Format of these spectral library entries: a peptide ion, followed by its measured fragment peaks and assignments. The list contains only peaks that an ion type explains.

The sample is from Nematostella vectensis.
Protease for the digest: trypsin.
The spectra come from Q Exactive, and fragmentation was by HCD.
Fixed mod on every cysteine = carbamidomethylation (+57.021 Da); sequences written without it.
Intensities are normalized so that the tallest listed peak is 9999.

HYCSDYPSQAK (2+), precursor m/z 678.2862
Mz 101.071 | ab 832 | annotation imm. Q,
Mz 110.071 | ab 9999 | annotation imm. H,
Mz 129.102 | ab 2619 | annotation y1-H2O,
Mz 130.087 | ab 1694 | annotation y1-NH3,
Mz 136.075 | ab 1444 | annotation imm. Y,
Mz 147.113 | ab 2651 | annotation y1,
Mz 218.150 | ab 2111 | annotation y2,
Mz 273.134 | ab 6092 | annotation a2,
Mz 295.139 | ab 754 | annotation int. PSQ-H2O,
Mz 301.129 | ab 7012 | annotation b2,
Mz 313.150 | ab 733 | annotation int. PSQ,
Mz 530.294 | ab 3824 | annotation y5,
Mz 663.213 | ab 1997 | annotation b5,
Mz 669.780 | ab 946 | annotation precursor-NH3(2+),
Mz 693.354 | ab 2653 | annotation y6,
Mz 826.277 | ab 3285 | annotation b6,
Mz 895.411 | ab 1127 | annotation y8,
Mz 1055.440 | ab 4107 | annotation y9,
Mz 1218.510 | ab 1934 | annotation y10
Confidence: near certain

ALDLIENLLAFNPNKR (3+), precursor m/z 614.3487
Mz 157.134 | ab 9999 | annotation a2,
Mz 175.119 | ab 1176 | annotation y1,
Mz 185.128 | ab 4536 | annotation b2,
Mz 199.180 | ab 599 | annotation int. LI-CO,
Mz 200.139 | ab 473 | annotation int. NL-CO,
Mz 201.123 | ab 2274 | annotation int. LD-CO,
Mz 215.138 | ab 367 | annotation int. IE-CO,
Mz 226.081 | ab 322 | annotation int. EN-H2O,
Mz 227.175 | ab 600 | annotation int. LI,
Mz 228.135 | ab 557 | annotation int. NL,
Mz 229.118 | ab 3300 | annotation int. LD,
Mz 243.134 | ab 821 | annotation int. IE,
Mz 244.093 | ab 1187 | annotation int. EN,
Mz 300.155 | ab 5629 | annotation b3,
Mz 339.166 | ab 608 | annotation int. IEN-H2O,
Mz 341.220 | ab 549 | annotation int. NLL,
Mz 342.201 | ab 1567 | annotation int. LDL,
Mz 357.177 | ab 2224 | annotation int. IEN,
Mz 385.245 | ab 568 | annotation a4,
Mz 388.215 | ab 189 | annotation y6(2+),
Mz 413.239 | ab 904 | annotation b4,
Mz 423.730 | ab 334 | annotation y7(2+),
Mz 454.239 | ab 324 | annotation int. NPNK,
Mz 470.261 | ab 908 | annotation int. LIEN,
Mz 480.272 | ab 760 | annotation y8(2+),
Mz 514.311 | ab 2536 | annotation y4,
Mz 536.816 | ab 476 | annotation y9(2+),
Mz 593.838 | ab 975 | annotation y10(2+),
Mz 628.351 | ab 1821 | annotation y5,
Mz 649.359 | ab 665 | annotation y11-H2O(2+),
Mz 658.359 | ab 2154 | annotation y11(2+),
Mz 714.901 | ab 3217 | annotation y12(2+),
Mz 752.386 | ab 173 | annotation b7-NH3,
Mz 771.443 | ab 1204 | annotation y13(2+),
Mz 775.420 | ab 3393 | annotation y6,
Mz 820.444 | ab 502 | annotation y14-NH3(2+),
Mz 828.956 | ab 3645 | annotation y14(2+),
Mz 846.457 | ab 6835 | annotation y7,
Mz 959.541 | ab 5097 | annotation y8,
Mz 1072.629 | ab 985 | annotation y9,
Mz 1186.666 | ab 1586 | annotation y10,
Mz 1315.713 | ab 1216 | annotation y11
Confidence: near certain

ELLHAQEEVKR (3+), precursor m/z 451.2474
Mz 101.071 | ab 698 | annotation imm. Q,
Mz 102.055 | ab 3930 | annotation a1,
Mz 110.072 | ab 5991 | annotation imm. H,
Mz 175.119 | ab 4296 | annotation y1,
Mz 181.109 | ab 476 | annotation int. HA-CO,
Mz 200.103 | ab 623 | annotation int. AQ,
Mz 201.645 | ab 2296 | annotation y3(2+),
Mz 209.104 | ab 1566 | annotation int. HA,
Mz 215.139 | ab 4685 | annotation a2,
Mz 223.155 | ab 894 | annotation int. LH-CO,
Mz 225.122 | ab 764 | annotation b2-H2O,
Mz 243.134 | ab 1567 | annotation b2,
Mz 251.150 | ab 2563 | annotation int. LH,
Mz 257.161 | ab 1669 | annotation y4-H2O(2+),
Mz 303.213 | ab 2231 | annotation y2,
Mz 321.682 | ab 597 | annotation y5-H2O(2+),
Mz 322.185 | ab 773 | annotation int. LHA,
Mz 332.845 | ab 3386 | annotation y8(3+),
Mz 370.540 | ab 1299 | annotation y9(3+),
Mz 385.711 | ab 776 | annotation y6-H2O(2+),
Mz 386.205 | ab 1110 | annotation y6-NH3(2+),
Mz 402.282 | ab 2707 | annotation y3,
Mz 408.236 | ab 608 | annotation y10(3+),
Mz 430.235 | ab 2986 | annotation y7(2+),
Mz 445.245 | ab 9999 | annotation precursor-H2O(3+),
Mz 475.266 | ab 1623 | annotation b4-H2O,
Mz 489.758 | ab 765 | annotation y8-H2O(2+),
Mz 498.765 | ab 7738 | annotation y8(2+),
Mz 531.327 | ab 1883 | annotation y4,
Mz 546.303 | ab 1266 | annotation b5-H2O,
Mz 555.306 | ab 2754 | annotation y9(2+),
Mz 660.366 | ab 2210 | annotation y5,
Mz 674.365 | ab 1515 | annotation b6-H2O,
Mz 788.424 | ab 1297 | annotation y6,
Mz 803.408 | ab 702 | annotation b7-H2O,
Mz 859.461 | ab 2734 | annotation y7
Confidence: near certain

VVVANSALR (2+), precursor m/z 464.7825
Mz 72.081 | ab 9110 | annotation imm. V,
Mz 86.097 | ab 1628 | annotation imm. L/I,
Mz 143.118 | ab 752 | annotation int. VA-CO,
Mz 171.113 | ab 742 | annotation int. VA,
Mz 171.149 | ab 9999 | annotation a2,
Mz 175.119 | ab 650 | annotation y1,
Mz 199.144 | ab 6005 | annotation b2,
Mz 298.212 | ab 835 | annotation b3,
Mz 446.271 | ab 301 | annotation y4,
Mz 543.288 | ab 144 | annotation y5-NH3,
Mz 560.319 | ab 1731 | annotation y5,
Mz 631.351 | ab 3496 | annotation y6,
Mz 730.420 | ab 4963 | annotation y7,
Mz 829.483 | ab 175 | annotation y8
Confidence: near certain

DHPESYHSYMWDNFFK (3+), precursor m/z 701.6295
Mz 147.113 | ab 903 | annotation y1,
Mz 159.092 | ab 568 | annotation imm. W,
Mz 199.108 | ab 306 | annotation int. PE-CO,
Mz 225.098 | ab 2671 | annotation a2,
Mz 227.102 | ab 531 | annotation int. PE,
Mz 235.082 | ab 1152 | annotation b2-H2O,
Mz 253.093 | ab 9999 | annotation b2,
Mz 294.181 | ab 1410 | annotation y2,
Mz 314.135 | ab 622 | annotation int. PES,
Mz 388.162 | ab 308 | annotation int. SYH,
Mz 420.184 | ab 263 | annotation y6-NH3(2+),
Mz 424.668 | ab 327 | annotation b7-H2O(2+),
Mz 433.674 | ab 645 | annotation b7(2+),
Mz 441.253 | ab 418 | annotation y3,
Mz 468.186 | ab 856 | annotation b8-H2O(2+),
Mz 477.194 | ab 940 | annotation b8(2+),
Mz 549.714 | ab 475 | annotation b9-H2O(2+),
Mz 555.293 | ab 1328 | annotation y4,
Mz 558.723 | ab 251 | annotation b9(2+),
Mz 614.256 | ab 613 | annotation int. PESYH,
Mz 670.319 | ab 569 | annotation y5,
Mz 687.796 | ab 382 | annotation y10(2+),
Mz 711.271 | ab 784 | annotation b6-H2O,
Mz 729.282 | ab 342 | annotation b6,
Mz 774.793 | ab 452 | annotation b12(2+),
Mz 831.820 | ab 355 | annotation b13(2+),
Mz 856.400 | ab 1444 | annotation y6,
Mz 916.887 | ab 514 | annotation y14-H2O(2+),
Mz 917.387 | ab 679 | annotation y14-NH3(2+),
Mz 925.895 | ab 2512 | annotation y14(2+),
Mz 987.437 | ab 1089 | annotation y7,
Mz 1150.505 | ab 748 | annotation y8,
Mz 1237.533 | ab 1177 | annotation y9,
Mz 1374.589 | ab 396 | annotation y10
Confidence: near certain